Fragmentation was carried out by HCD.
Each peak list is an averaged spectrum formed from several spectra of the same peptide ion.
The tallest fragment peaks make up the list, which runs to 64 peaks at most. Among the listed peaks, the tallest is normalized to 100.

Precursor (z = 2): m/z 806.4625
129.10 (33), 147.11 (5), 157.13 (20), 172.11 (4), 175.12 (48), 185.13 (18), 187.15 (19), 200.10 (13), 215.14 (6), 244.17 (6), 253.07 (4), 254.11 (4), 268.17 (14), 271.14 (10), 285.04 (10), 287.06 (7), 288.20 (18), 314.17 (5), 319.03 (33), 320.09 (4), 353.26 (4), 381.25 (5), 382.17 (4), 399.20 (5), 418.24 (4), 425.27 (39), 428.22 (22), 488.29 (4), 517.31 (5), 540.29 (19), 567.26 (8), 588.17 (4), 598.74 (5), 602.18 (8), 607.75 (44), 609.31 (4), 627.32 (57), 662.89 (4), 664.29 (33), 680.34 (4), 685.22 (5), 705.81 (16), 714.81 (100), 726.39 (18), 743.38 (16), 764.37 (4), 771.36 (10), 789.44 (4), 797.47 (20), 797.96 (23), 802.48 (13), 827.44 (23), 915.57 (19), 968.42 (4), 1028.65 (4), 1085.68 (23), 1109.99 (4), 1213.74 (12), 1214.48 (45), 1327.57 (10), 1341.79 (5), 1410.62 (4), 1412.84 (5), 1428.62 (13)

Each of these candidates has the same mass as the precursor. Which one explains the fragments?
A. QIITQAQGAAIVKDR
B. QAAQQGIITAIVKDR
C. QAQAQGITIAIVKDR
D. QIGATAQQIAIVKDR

B, i.e. QAAQQGIITAIVKDR.

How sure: confident
Fragment matches:
175.12: y1
418.24: y3
517.31: y4
802.48: y7
915.57: y8
1028.65: y9
1085.68: y10
1213.74: y11
1341.79: y12
1412.84: y13
200.10: b2
271.14: b3
399.20: b4
662.89: y12-NH3++
254.11: b3-NH3
382.17: b4-NH3
567.26: b6-NH3
680.34: b7-NH3
172.11: a2
797.47: prec-H2O++
797.96: prec-H2O++ M+1